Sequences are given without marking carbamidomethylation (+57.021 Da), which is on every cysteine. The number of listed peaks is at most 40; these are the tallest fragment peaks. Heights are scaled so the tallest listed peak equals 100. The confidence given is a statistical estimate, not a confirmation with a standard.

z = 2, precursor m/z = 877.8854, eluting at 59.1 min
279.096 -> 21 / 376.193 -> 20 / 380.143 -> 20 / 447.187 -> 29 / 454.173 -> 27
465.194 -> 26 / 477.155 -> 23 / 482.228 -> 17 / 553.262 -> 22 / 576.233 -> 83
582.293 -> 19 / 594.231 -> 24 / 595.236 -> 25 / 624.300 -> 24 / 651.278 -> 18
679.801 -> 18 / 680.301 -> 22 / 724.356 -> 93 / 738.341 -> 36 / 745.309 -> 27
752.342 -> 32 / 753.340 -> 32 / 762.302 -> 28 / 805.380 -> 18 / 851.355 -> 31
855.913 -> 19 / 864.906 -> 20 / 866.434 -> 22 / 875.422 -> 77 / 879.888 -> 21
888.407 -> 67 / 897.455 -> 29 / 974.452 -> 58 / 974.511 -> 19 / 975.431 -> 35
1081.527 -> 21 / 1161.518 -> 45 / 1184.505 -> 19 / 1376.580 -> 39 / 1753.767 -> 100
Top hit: YDVSEWSYTAAGN(+0.98)YK (0.95)
Modifications: deamidation on N13
Molecular formula: C80H107N17O28
Calculated monoisotopic mass: 1753.7471 Da
Mass error: +5.2 ppm
Observed mass: 1753.756 Da
Peak identities:
279.096 -> 21 <b2> / 376.193 -> 20 <unknown> / 380.143 -> 20 <unknown> / 447.187 -> 29 <b4-H2O> / 454.173 -> 27 <unknown>
465.194 -> 26 <b4> / 477.155 -> 23 <unknown> / 482.228 -> 17 <y4> / 553.262 -> 22 <y5> / 576.233 -> 83 <b5-H2O>
582.293 -> 19 <unknown> / 594.231 -> 24 <b5> / 595.236 -> 25 <unknown> / 624.300 -> 24 <y6> / 651.278 -> 18 <unknown>
679.801 -> 18 <unknown> / 680.301 -> 22 <y12-H2O²⁺> / 724.356 -> 93 <unknown> / 738.341 -> 36 <unknown> / 745.309 -> 27 <unknown>
752.342 -> 32 <unknown> / 753.340 -> 32 <unknown> / 762.302 -> 28 <b6-H2O> / 805.380 -> 18 <unknown> / 851.355 -> 31 <unknown>
855.913 -> 19 <unknown> / 864.906 -> 20 <unknown> / 866.434 -> 22 <unknown> / 875.422 -> 77 <unknown> / 879.888 -> 21 <unknown>
888.407 -> 67 <y8> / 897.455 -> 29 <unknown> / 974.452 -> 58 <unknown> / 974.511 -> 19 <unknown> / 975.431 -> 35 <y9>
1081.527 -> 21 <unknown> / 1161.518 -> 45 <y10> / 1184.505 -> 19 <b10-H2O> / 1376.580 -> 39 <unknown> / 1753.767 -> 100 <unknown>

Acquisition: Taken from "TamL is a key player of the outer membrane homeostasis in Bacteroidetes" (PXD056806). The sample comes from Flavobacterium johnsoniae. The proteins had been digested by trypsin. The peptides were measured on timsTOF Pro.